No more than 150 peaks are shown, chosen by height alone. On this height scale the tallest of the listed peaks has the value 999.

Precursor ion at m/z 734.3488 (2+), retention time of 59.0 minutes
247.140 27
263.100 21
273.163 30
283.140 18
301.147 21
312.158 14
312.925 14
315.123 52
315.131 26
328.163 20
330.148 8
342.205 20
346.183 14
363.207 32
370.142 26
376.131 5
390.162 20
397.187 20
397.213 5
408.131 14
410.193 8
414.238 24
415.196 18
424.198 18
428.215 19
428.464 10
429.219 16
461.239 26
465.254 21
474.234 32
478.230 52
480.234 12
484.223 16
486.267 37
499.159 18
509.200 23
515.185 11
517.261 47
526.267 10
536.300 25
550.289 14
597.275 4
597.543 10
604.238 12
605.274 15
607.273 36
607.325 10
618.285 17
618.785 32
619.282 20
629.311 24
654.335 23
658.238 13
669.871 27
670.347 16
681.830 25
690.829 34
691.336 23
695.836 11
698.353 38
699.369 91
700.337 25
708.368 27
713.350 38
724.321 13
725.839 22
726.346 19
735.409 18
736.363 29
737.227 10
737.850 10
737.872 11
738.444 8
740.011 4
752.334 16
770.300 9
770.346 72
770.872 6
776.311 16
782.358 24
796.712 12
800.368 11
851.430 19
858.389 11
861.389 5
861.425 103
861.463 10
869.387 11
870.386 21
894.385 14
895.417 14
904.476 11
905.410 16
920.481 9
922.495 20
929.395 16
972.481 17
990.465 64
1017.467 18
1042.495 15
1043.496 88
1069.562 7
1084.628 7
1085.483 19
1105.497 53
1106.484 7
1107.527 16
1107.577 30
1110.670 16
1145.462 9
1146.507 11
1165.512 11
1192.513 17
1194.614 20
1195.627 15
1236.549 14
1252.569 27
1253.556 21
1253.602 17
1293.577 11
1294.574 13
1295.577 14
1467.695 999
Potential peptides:
1) SKFDEYYNVFR (prob. 0.99)
Chemical formula: C69H94N16O20
Mass error: +0.0 ppm
Matched intensity: 47%
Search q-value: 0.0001
Precursor neutral mass: 1466.683 Da
Peaks accounted for:
698.353	y5
861.425	y6
990.465	y7
1105.497	y8
1252.569	y9
690.829	y10²⁺
363.207	b3
478.230	b4
607.273	b5
770.346	b6
1146.507	b9
1293.577	b10
681.830	y10-H2O²⁺
346.183	b3-NH3
752.334	b6-H2O
725.839	precursor-NH3²⁺
1467.695	precursor
691.336	y10²⁺ isotope
726.346	precursor-NH3²⁺ isotope
1294.574	b10 isotope
1295.577	b10 2nd isotope

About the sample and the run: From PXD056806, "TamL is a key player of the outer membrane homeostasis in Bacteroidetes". Sample species: Flavobacterium johnsoniae. Recorded for this sample: medium: CYE medium. The protease used was trypsin. The spectra were recorded on timsTOF Pro.